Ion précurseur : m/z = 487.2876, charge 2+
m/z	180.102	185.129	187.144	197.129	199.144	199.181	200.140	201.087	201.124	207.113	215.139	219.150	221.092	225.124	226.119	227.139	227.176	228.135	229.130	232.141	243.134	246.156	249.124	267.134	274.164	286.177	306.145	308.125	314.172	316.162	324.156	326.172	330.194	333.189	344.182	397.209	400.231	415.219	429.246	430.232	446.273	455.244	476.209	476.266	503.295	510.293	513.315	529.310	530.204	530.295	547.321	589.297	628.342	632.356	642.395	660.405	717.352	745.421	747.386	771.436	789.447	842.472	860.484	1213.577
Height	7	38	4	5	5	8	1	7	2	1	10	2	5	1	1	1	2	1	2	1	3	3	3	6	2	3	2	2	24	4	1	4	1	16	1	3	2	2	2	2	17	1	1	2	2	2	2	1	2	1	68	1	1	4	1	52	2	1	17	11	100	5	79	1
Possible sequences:
1. IAEITLSAR (prob. 0.99)
Elemental formula: C42H76N12O14
Monoisotopic mass: 972.5604 Da
Matched intensity: 83%
Bonds covered: 7 of 8
Protein: Intermembrane lipid transfer protein VPS13 (VPS13, Q07878)
Organism: Saccharomyces cerevisiae
Neutral mass: 972.561 Da
Residues the ladder does not order: A8-R9
Fragment annotation: 789.447 = y7; 860.484 = y8; 547.321 = y5; 660.405 = y6; 185.129 = b2; 314.172 = b3; 446.273 = y4; 333.189 = y3; 771.436 = y7-H2O; 215.139 = IT internal; 201.087 = AE internal; 842.472 = y8-H2O; 197.129 = IT-H2O internal; 316.162 = y3-NH3; 187.144 = IT-CO internal; 326.172 = EIT-H2O internal; 246.156 = y2; 286.177 = a3; 243.134 = EI internal; 415.219 = AEIT internal; 510.293 = b5-H2O; 229.130 = y2-NH3; 201.124 = LS internal; 274.164 = y5²⁺; 429.246 = y4-NH3; 530.295 = y5-NH3; 529.310 = y5-H2O; 642.395 = y6-H2O; 344.182 = EIT internal; 225.124 = EI-H2O internal

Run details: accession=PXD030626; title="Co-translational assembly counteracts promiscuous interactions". The specimen is from Saccharomyces cerevisiae. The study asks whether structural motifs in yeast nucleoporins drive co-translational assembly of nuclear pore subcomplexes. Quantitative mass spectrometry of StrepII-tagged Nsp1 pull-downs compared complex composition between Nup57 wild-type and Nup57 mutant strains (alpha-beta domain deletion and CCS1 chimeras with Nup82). Experimental condition: material: affinity pull-down eluate. The proteins underwent trypsin digestion. Acquisition was done on Orbitrap Fusion Lumos. Fragment m/z values are singly charged equivalents where a charge could be assigned, and as recorded otherwise.